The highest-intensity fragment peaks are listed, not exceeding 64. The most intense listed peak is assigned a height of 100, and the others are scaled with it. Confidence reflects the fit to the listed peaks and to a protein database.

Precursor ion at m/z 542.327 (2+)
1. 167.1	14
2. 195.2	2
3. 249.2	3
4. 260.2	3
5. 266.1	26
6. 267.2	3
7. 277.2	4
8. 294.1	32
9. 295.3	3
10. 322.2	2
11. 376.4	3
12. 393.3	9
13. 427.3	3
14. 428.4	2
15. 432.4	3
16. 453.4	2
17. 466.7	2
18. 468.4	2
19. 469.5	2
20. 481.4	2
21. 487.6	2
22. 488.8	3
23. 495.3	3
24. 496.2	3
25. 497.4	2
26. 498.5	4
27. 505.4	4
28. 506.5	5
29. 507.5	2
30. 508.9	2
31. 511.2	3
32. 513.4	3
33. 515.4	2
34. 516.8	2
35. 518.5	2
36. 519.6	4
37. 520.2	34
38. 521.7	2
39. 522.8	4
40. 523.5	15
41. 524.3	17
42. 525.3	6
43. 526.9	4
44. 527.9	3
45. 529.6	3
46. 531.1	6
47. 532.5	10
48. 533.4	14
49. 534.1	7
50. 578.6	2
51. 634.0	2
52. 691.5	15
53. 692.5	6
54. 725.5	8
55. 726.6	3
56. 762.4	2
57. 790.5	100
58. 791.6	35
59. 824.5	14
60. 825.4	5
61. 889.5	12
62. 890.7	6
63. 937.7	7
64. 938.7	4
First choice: H[+57.0215]VVFGQVIK, probability 60%; alternatively [+57.0215]-HVVFGQVIK, probability 30%
Same sequence; the site is what is uncertain.
Protein: Peptidyl-prolyl cis-trans isomerase D (Ppid, Q9CR16); Location: 146-154; Measured neutral mass: 1082.639 Da
Fragment annotation, taking the likeliest candidate: 260.2 y2, 691.5 y6, 790.5 y7, 889.5 y8, 294.1 b2, 393.3 b3, 725.5 b6, 824.5 b7, 937.7 b8, 167.1 a1, 266.1 a2, 533.4 precursor-H2O++, 692.5 y6 13C, 726.6 b6 13C, 791.6 y7 13C, 825.4 b7 13C, 890.7 y8 13C, 938.7 b8 13C

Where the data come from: Sample from Mus musculus. Digested with trypsin. Tandem mass spectra were obtained on LTQ Orbitrap. Fragment m/z values are accurate only to about 0.5.